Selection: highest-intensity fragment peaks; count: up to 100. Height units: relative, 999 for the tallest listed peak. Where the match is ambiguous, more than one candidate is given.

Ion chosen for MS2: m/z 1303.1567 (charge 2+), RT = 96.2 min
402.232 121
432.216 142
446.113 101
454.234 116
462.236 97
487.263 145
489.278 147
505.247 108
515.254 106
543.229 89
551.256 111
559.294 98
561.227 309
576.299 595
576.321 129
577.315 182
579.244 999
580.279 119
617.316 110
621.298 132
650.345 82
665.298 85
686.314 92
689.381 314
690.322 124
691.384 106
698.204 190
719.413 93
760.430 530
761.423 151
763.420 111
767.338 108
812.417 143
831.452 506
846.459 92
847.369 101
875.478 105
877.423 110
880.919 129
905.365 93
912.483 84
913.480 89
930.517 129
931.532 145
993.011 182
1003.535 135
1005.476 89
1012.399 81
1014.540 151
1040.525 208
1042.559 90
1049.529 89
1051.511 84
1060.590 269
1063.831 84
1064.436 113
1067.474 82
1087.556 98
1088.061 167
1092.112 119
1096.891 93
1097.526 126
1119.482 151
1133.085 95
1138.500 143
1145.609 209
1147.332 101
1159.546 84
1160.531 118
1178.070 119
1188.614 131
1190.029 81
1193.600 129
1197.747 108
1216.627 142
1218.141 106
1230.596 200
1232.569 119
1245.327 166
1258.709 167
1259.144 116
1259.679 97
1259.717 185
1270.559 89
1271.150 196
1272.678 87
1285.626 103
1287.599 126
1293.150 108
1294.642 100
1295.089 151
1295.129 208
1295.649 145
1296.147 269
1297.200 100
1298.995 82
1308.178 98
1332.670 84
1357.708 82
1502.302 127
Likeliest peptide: SSGSLM(ox)PSLENLDLSQVAAISNDLK
Confidence: high, 90%
Molecular formula: C109H185N29O42S | Calculated mass: 2604.2953 Da | Explained intensity: 35% | Bond coverage: 11 of 24 | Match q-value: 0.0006 | From protein: Neurofilament light polypeptide (NEFL, P07196) | Organism: Homo sapiens | Order not fixed by the main ion series: S1-L5, P7-N11, S15-Q16, S21-K25
Peak assignments:
m/z 579.244: b6+
m/z 576.299: y5+
m/z 760.430: y7+
m/z 831.452: y8+
m/z 689.381: y6+
m/z 561.227: b6-H2O+
m/z 1145.609: y11+
m/z 1271.150: p-CH4SO++
m/z 1259.717: y12+ isotope
m/z 1088.061: y20++ isotope
m/z 1258.709: y12+
m/z 1119.482: b11+
m/z 812.417: b9-CH4SO+
m/z 432.216: b5+
m/z 930.517: y9+
m/z 1232.569: b12+
m/z 1294.642: p-NH3++
m/z 1087.556: y20++
m/z 913.480: y17-NH3++

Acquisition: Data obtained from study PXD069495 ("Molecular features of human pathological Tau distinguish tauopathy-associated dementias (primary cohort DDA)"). Sample organism: Homo sapiens. Conditions of this sample: material: cerebral cortex; clinical group: Alzheimer disease; extract: sarkosyl-insoluble fraction. The protease used was trypsin. Instrument for these spectra: timsTOF Pro.